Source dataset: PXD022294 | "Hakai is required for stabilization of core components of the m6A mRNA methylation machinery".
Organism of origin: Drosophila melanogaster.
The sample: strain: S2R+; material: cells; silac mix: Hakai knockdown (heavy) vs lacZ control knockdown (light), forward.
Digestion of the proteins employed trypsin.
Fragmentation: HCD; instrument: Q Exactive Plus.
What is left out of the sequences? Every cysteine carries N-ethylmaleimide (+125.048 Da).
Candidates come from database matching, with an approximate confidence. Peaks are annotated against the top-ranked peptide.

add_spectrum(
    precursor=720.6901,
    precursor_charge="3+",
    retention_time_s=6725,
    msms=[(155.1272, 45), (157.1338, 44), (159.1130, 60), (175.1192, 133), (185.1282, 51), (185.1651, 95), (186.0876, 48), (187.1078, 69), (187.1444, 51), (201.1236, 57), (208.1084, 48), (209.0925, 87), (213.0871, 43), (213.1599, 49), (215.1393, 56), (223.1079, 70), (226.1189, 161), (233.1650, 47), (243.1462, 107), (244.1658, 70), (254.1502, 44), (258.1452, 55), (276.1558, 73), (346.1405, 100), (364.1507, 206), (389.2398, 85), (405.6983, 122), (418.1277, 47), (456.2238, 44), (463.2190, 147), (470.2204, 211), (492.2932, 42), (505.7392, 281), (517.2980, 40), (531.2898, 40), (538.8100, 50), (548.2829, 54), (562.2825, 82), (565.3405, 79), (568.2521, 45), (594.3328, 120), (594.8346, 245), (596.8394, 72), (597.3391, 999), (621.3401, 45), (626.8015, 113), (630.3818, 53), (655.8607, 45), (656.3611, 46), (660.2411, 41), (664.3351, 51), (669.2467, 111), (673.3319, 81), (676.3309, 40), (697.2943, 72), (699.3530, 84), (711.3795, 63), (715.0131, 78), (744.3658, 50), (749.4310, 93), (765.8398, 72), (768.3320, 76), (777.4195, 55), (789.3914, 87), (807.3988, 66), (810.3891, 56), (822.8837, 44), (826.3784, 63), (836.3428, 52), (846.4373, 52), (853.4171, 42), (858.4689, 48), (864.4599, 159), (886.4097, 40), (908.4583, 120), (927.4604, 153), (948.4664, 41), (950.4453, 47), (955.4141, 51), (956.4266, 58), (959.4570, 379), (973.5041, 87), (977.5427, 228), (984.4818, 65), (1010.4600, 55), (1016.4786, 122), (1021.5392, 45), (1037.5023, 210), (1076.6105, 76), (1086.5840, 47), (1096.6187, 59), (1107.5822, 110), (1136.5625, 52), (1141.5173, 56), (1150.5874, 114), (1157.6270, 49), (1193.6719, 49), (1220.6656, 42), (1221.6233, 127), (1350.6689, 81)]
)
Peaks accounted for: 276.16 is y2, 389.24 is y3, 517.30 is y4, 630.38 is y5, 777.42 is y6, 908.46 is y7, 1037.50 is y8, 1150.59 is y9, 1221.62 is y10, 1350.67 is y11, 744.37 is y12++, 853.42 is y14++, 959.46 is y16++, 1016.48 is y17++, 243.15 is b2, 673.33 is b6, 810.39 is b7, 405.70 is b7++, 470.22 is b8++, 505.74 is b9++, 562.28 is b10++, 626.80 is b11++, 765.84 is b13++, 886.41 is b15++, 258.15 is y2-H2O, 973.50 is y8-CH4SO, 1086.58 is y9-CH4SO, 1157.63 is y10-CH4SO, 927.46 is y16-CH4SO++, 950.45 is y16-H2O++, 984.48 is y17-CH4SO++, 226.12 is b2-NH3, 699.35 is precursor-CH4SO+++, 715.01 is precursor-NH3+++, 568.25 is internal PDAFH, 697.29 is internal PDAFHE
Best hit: KNPDAFHEAIEMM[Oxidation]LQLEK
Match confidence: 0.95
Modifications: oxidation on M13
Calculated mass: 2159.0391 Da
Species: Drosophila melanogaster
Precursor neutral mass: 2159.048 Da
Order not fixed by the main ion series: P3-D4, A5-F6, E17-K18